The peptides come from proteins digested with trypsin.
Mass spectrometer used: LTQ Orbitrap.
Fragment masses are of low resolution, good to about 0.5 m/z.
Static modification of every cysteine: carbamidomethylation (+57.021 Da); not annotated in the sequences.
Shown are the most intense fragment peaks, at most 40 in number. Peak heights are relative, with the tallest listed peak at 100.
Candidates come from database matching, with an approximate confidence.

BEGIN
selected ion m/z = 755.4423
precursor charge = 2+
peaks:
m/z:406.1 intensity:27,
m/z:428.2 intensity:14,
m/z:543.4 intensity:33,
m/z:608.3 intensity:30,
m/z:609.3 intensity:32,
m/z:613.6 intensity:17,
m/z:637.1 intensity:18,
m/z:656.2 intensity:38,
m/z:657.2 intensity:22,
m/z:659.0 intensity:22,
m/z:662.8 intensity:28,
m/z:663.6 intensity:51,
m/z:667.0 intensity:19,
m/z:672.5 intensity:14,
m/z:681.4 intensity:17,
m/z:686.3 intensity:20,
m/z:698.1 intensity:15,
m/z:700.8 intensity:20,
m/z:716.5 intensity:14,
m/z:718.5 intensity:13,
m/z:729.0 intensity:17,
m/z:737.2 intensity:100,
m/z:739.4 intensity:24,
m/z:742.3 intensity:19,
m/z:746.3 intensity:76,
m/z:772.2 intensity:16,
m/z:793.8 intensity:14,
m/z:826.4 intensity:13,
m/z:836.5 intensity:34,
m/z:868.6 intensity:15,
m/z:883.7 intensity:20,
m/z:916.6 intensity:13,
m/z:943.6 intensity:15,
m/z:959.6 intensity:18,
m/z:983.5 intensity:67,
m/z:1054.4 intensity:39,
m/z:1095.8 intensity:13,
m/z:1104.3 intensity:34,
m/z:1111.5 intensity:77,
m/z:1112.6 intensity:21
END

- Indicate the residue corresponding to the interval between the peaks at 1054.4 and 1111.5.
  Delta = 57.1; match: glycine (G) (residue mass 57.0).

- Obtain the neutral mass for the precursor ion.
  1508.870 Da, which is the difference m/z − 1.00728 multiplied by 2.

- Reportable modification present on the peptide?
  No, none.

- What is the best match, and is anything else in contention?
  ALTLGADLVIHSATK, probability 99%

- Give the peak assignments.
  y4 406.1
y6 +IH 656.2
y9 +DLV 983.5
y10 +A 1054.4
y11 +G 1111.5
y13^2+ +TL 663.6
a5 428.2
a9 826.4
precursor-18^2+ 746.3
y11 iso1 1112.6

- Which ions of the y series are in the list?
  y4, y6, y9, y10, y11 and y13.

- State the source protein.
  plant cystathionine gamma-synthase (LOC_Os03g25940, Q10KP4), residues 305 to 319; the same sequence is also encoded elsewhere (other genes: 3).

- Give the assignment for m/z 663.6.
  At m/z 663.6: y13^2+, corresponding to the last 13 residues (TLGADLVIHSATK), charge 2+.

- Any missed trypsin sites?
  Count: 0.